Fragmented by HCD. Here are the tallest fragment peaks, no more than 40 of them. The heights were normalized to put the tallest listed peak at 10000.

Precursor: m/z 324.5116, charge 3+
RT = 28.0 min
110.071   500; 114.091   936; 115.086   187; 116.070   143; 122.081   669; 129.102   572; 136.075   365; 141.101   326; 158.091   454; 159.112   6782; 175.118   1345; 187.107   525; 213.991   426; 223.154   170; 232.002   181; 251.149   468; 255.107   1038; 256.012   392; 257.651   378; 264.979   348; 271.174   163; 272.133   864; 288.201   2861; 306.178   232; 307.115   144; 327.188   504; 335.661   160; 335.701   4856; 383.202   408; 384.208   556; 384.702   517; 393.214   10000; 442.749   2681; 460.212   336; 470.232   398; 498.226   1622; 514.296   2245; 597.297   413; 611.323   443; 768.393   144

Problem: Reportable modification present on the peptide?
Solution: Nope.

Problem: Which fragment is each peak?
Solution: 175.118 y1, 288.201 y2, 514.296 y4, 257.651 y4++, 335.701 y5++, 393.214 y6++, 442.749 y7++, 187.107 b2, 158.091 y1-NH3, 271.174 y2-NH3, 327.188 y5-NH3++, 768.393 y6-NH3, 384.208 y6-H2O++, 384.702 y6-NH3++, 159.112 a2, 272.133 internal-DR, 383.202 internal-RPE, 498.226 internal-DRPE

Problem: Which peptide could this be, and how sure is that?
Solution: SVDRPELR (99%)